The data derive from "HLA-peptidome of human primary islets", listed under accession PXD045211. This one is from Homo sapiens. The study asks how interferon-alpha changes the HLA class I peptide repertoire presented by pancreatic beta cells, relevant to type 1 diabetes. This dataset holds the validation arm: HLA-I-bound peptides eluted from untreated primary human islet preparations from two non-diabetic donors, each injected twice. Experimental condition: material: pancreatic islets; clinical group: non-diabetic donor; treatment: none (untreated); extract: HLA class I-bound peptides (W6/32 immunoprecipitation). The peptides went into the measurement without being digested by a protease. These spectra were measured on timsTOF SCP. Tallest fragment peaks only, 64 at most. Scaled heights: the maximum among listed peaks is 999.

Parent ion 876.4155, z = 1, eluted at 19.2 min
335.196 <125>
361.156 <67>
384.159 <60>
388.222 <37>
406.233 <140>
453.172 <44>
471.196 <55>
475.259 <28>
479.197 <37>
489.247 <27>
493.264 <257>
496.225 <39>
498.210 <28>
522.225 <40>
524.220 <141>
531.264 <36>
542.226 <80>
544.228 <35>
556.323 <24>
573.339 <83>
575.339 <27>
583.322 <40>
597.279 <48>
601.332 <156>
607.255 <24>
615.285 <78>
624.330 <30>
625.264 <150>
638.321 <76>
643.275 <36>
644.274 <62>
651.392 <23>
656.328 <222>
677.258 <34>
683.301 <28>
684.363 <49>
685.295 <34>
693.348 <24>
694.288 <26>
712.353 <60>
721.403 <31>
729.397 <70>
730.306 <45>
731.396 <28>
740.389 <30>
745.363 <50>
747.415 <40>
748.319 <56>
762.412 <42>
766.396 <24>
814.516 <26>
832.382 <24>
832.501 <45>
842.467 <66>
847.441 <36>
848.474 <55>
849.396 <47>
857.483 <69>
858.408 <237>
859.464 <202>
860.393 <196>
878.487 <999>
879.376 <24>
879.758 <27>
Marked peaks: 335.196 y3, 406.233 y4, 493.264 y5, 656.328 y6, 384.159 b3, 471.196 b4, 542.226 b5, 643.275 b6, 730.306 b7, 388.222 y4-H2O, 475.259 y5-H2O, 638.321 y6-H2O, 453.172 b4-H2O, 524.220 b5-H2O, 625.264 b6-H2O, 615.285 a6, 858.408 p-H2O
First choice: GYYSATSK
ID confidence: 99%
PTMs: none
Elemental formula: C39H57N9O14
Monoisotopic mass: 875.4025 Da
Bonds covered: 6 of 7
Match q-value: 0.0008
From protein: Constitutive coactivator of PPAR-gamma-like protein 1 (FAM120A, Q9NZB2)
Location: 326-333
Neutral mass: 875.408 Da
Order not shown by the fragments: G1-Y2